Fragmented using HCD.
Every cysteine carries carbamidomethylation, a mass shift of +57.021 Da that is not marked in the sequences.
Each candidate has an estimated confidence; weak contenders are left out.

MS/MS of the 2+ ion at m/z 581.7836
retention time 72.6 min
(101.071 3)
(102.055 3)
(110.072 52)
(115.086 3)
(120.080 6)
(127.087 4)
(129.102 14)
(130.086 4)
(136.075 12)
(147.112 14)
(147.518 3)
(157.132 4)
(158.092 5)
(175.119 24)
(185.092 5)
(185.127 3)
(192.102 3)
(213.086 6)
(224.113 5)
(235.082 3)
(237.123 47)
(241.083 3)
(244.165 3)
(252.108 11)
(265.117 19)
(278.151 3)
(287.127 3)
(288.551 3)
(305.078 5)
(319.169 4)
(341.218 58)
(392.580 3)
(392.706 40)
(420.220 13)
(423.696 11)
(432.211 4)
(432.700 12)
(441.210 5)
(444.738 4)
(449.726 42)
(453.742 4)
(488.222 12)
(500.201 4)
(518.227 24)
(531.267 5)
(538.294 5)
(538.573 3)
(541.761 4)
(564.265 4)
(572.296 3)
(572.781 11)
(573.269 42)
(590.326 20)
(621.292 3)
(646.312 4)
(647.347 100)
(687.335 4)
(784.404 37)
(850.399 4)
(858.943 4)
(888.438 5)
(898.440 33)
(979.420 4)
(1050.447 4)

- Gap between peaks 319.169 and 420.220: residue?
  Delta = 101.051; match: threonine (T) (residue mass 101.048).

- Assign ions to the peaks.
  y1 = 175.119, y3 = 319.169, y4 = 420.220, y6 = 590.326, y7 = 647.347, y8 = 784.404, y8++ = 392.706, y9 = 898.440, y9++ = 449.726, y10++ = 531.267, b2 = 265.117, b5++ = 287.127, y1-NH3 = 158.092, y9-NH3++ = 441.210, a2 = 237.123, parent-H2O++ = 572.781, parent-NH3++ = 573.269, internal NH-CO = 224.113, internal NH = 252.108, imm(H) = 110.072, imm(Y) = 136.075

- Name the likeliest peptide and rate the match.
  {"TYNHGGITGSR": "very high, 99%"}